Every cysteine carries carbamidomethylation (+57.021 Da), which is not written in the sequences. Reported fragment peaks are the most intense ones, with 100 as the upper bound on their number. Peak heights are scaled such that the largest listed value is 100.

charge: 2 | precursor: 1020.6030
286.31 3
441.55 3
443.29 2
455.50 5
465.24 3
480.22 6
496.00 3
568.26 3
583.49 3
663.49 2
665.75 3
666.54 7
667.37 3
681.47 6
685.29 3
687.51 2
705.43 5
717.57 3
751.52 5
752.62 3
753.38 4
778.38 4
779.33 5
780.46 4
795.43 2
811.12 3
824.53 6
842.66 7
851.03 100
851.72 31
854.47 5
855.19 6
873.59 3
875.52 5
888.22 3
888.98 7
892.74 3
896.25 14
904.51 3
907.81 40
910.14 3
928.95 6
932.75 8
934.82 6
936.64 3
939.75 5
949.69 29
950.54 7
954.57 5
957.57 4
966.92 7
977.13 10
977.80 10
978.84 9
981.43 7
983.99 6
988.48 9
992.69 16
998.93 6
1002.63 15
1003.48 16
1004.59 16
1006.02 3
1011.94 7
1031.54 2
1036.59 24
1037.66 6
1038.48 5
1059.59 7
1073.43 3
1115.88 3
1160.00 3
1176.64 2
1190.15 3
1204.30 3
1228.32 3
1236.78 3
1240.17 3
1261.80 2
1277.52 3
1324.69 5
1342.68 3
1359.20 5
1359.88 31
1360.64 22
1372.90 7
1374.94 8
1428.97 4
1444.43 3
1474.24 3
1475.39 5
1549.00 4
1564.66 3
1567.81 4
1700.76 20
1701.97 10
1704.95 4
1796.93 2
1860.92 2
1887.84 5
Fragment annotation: y4+ (465.24) | y6+ (666.54) | y8+ (892.74) | y9+ (949.69) | y10+ (1036.59) | y13+ (1359.88) | y16+ (1700.76) | y16++ (851.03) | y17++ (907.81) | b6+ (681.47) | b7+ (778.38) | b12+ (1261.80) | b13+ (1374.94) | y8-NH3+ (875.52) | y9-NH3+ (932.75) | y17-NH3+ (1796.93) | b6-H2O+ (663.49) | b8-H2O+ (873.59) | y6+ iso1 (667.37) | y9+ iso1 (950.54) | y10+ iso1 (1037.66)
What it could be:
- LLLPEDPLISGLLNSQALK[Label:13C(6)] (99%)
Chemical formula: C87[13C]6H160N22O28 | Monoisotopic mass: 2039.1974 Da | Bond coverage: 10 of 18 | Protein's organism: Mus musculus | Order taken from the database: P4-D6, N14-S15, Q16-K19

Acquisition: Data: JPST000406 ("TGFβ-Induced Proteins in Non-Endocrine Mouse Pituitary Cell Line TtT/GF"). The sample was sourced from Mus musculus. The sample: strain: TtT/GF; material: cultured cells; silac mix: vehicle (light) and TGFβ (heavy); fraction: fraction 4. Protease used: trypsin. MS used: LTQ Orbitrap. The fragment scans are low resolution (about ±0.5 m/z).